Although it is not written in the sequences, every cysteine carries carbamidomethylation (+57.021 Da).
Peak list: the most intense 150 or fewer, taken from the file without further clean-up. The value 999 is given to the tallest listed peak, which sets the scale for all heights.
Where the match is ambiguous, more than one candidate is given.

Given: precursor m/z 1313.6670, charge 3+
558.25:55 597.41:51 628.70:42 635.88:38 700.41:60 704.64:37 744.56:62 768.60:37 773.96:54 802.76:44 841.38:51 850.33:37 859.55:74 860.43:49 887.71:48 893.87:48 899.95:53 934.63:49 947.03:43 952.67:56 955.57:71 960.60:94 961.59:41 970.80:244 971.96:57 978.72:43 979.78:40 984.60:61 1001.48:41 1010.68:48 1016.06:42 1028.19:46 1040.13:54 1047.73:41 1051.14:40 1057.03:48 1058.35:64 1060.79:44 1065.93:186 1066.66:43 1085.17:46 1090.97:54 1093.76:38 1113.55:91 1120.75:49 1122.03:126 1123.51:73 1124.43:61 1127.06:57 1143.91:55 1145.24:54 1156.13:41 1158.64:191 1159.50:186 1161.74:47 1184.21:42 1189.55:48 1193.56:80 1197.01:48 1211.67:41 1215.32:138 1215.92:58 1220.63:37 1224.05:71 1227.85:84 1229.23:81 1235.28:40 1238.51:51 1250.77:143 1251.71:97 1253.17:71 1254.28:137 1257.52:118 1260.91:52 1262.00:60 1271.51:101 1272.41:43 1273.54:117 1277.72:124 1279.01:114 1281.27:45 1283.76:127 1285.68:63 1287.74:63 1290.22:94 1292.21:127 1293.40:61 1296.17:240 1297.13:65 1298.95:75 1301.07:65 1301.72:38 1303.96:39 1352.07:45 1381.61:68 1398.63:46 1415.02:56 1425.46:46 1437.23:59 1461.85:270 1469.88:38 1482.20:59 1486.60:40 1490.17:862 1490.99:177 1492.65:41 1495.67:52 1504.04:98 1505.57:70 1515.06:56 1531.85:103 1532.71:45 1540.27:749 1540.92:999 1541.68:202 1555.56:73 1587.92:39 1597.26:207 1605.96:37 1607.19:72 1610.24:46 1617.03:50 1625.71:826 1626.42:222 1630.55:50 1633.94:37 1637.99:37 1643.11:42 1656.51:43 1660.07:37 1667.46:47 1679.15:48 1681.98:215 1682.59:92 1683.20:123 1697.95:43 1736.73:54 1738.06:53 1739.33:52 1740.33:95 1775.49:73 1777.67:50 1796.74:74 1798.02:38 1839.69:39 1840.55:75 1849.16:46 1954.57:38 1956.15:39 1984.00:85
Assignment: FLEADIGITGCN[+0.9840]FAIADTGSVSLVTNEGN[+0.9840]GRLVSTLPK
P(correct): 45%
Next best: FLEADIGITGCNFAIADTGSVSLVTN[+0.9840]EGN[+0.9840]GRLVSTLPK (25%); FLEADIGITGCNFAIADTGSVSLVTNEGN[+0.9840]GRLVSTLPK picked at isotope +1 (15%)
Peak assignments under the best match: b8+ (859.55), b8+ iso1 (860.43), b9+ (960.60), b9+ iso1 (961.59), y9+ (970.80), y9+ iso1 (971.96), y21++ (1065.93), y33+++ (1122.03), y23++ (1158.64), y24++ (1215.32), y25++ (1250.77), y12+ (1271.51), y12+ iso1 (1272.41), b25++ (1277.72), y28++ (1461.85), y29++ (1490.17), y30-H2O++ (1531.85), y30++ (1540.92), y31++ (1597.26), y32++ (1625.71), y16-NH3+ (1681.98), y33++ (1682.59), y34++ (1740.33)

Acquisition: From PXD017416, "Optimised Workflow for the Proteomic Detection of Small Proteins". Species sampled: Bacillus subtilis subsp. subtilis str. 168. Experimental condition: strain: 168 trp+; material: cells (intracellular proteins); extract: Lys-C digest; method: LTQ Orbitrap Elite, CID. These are CID spectra. Fragment m/z values are accurate only to about 0.5.